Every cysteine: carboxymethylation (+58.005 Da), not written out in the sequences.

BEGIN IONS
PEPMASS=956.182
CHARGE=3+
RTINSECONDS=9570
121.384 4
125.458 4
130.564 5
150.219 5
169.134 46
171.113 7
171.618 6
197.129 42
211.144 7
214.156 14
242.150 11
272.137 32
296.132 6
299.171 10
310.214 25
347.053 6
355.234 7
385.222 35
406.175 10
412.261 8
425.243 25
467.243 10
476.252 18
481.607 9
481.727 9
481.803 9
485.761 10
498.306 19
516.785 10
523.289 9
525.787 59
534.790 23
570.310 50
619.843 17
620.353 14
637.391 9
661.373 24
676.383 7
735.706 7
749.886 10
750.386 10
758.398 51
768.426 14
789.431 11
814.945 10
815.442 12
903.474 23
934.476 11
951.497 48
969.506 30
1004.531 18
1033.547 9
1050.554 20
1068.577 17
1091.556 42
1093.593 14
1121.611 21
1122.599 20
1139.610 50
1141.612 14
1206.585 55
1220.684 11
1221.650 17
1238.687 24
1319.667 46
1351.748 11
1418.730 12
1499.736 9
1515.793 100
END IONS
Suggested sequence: QILGQLDGGSVAVLPVIDSTNQYLLD[Dehydrated]R
ID confidence: probable
Runners-up: none
Elemental formula: C127H208N34O41 | Calculated monoisotopic mass: 2865.5236 Da | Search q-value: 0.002 | From protein: Bifunctional ligase/repressor BirA (birA, P06709) | Location: 71-97 | Precursor neutral mass: 2865.524 Da
Annotated peaks: y2+ (272.137); y3+ (385.222); y4+ (498.306); y5+ (661.373); y6+ (789.431); y7+ (903.474); y8+ (1004.531); y9+ (1091.556); y10+ (1206.585); y11+ (1319.667); y12+ (1418.730); y13+ (1515.793); y13++ (758.398); y14++ (814.945); b2+ (242.150); b3+ (355.234); b4+ (412.261); b7+ (768.426); b10+ (969.506); b11+ (1068.577); b12+ (1139.610); b13+ (1238.687); b14+ (1351.748); y13-NH3++ (749.886); b5-NH3+ (523.289); b10-H2O+ (951.497); b11-H2O+ (1050.554); b12-H2O+ (1121.611); b12-NH3+ (1122.599); b13-H2O+ (1220.684); b13-NH3+ (1221.650); a2+ (214.156); internal-PV-CO (169.134); internal-LG (171.113); internal-PV (197.129); internal-LP (211.144); internal-LGQ (299.171); internal-VLP (310.214); internal-NQY (406.175); internal-PVID (425.243); y13-NH3++ isotope (750.386); y14++ isotope (815.442)

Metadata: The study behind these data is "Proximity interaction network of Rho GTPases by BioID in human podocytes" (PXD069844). The origin of the sample is Homo sapiens. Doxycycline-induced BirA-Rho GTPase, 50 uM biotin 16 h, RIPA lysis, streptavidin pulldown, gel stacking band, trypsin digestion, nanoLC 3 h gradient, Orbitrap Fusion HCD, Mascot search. Recorded for this sample: material: immortalized podocytes, streptavidin pulldown; treatment: BioID bait Rac1; genotype: wild type. Proteins were cut into peptides with trypsin. Acquired on Orbitrap Fusion.